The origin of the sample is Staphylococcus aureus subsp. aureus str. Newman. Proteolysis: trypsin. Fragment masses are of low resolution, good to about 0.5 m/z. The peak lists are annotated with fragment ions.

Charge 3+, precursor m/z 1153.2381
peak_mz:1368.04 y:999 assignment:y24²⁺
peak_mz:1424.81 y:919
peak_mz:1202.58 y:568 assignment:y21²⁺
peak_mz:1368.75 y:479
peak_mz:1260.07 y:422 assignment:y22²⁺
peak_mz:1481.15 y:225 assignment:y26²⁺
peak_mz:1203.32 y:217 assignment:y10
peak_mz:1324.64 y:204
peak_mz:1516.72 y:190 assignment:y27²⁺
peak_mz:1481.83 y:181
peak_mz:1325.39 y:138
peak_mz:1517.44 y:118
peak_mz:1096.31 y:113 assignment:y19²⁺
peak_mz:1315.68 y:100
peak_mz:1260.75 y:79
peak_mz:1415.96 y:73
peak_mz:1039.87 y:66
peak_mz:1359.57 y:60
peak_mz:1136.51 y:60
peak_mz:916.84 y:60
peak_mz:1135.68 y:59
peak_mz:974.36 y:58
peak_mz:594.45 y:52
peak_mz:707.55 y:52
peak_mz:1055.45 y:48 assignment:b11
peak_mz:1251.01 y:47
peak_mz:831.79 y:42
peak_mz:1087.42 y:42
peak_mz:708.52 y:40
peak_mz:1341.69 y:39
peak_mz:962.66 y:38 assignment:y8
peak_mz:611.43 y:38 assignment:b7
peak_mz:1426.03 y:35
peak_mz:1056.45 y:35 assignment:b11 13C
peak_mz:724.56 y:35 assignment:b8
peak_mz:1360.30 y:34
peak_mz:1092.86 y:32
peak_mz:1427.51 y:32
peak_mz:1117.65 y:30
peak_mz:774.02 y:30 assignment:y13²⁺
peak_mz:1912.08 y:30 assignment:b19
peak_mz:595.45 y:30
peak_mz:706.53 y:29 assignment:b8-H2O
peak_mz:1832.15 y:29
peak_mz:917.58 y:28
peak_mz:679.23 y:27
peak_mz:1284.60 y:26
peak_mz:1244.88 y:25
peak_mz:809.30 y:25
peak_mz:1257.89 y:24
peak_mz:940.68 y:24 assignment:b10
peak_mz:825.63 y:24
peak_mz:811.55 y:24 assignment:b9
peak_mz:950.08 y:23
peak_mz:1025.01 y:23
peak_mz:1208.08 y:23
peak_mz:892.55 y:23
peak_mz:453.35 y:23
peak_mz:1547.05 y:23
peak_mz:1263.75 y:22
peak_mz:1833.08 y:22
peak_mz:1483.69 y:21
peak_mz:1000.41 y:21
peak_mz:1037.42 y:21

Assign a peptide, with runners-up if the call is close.
GAANLALISEDPDLMDGIDSQKLQAFQQQNAR
Est. probability: 0.99

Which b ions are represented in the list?
b7, b8, b9, b10, b11 and b19.

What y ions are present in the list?
y8, y10, y13, y19, y21, y22, y24, y26 and y27.

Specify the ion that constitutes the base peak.
The peak at m/z 1368.04 comes from y24²⁺, that is, the last 24 residues (SEDPDLMDGIDSQKLQAFQQQNAR), charge 2+.